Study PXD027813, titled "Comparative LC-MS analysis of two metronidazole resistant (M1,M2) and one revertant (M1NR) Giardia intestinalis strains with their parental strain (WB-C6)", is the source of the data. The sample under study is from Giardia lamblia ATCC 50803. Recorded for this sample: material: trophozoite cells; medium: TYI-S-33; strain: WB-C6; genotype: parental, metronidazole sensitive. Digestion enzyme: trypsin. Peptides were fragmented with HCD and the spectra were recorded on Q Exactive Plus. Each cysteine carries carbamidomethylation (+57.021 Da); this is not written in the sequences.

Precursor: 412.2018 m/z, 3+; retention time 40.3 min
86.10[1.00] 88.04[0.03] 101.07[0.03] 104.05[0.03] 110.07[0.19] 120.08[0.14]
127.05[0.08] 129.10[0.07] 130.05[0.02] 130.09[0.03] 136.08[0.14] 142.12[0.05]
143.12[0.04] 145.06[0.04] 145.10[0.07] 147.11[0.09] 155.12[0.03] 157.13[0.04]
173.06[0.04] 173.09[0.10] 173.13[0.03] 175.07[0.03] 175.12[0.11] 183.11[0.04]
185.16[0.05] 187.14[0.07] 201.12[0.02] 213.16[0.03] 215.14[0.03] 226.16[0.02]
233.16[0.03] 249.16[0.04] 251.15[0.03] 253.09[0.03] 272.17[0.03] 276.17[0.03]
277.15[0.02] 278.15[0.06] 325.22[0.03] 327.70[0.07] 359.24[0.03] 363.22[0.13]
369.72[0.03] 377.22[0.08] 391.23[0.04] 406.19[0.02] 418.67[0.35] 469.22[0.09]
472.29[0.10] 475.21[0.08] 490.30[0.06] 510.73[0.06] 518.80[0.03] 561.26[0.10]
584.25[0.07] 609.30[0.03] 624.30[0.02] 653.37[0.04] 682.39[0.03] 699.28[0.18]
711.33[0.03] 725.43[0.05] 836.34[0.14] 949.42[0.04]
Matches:
* ITALHDDYMR (confidence 50%)
* LTALHDDYMR (confidence 50%)
I/L variants: identical fragment masses.
Annotation, assuming the first:
86.10 imm. L/I
88.04 imm. D
104.05 imm. M
110.07 imm. H
136.08 imm. Y
145.10 int TA-CO
173.09 int TA
175.12 y1
187.14 a2
215.14 b2
251.15 int LH
253.09 int HD
418.67 y6++
469.22 y3
475.21 y7++
510.73 y8++
561.26 y9++
584.25 y4
699.28 y5
836.34 y6
949.42 y7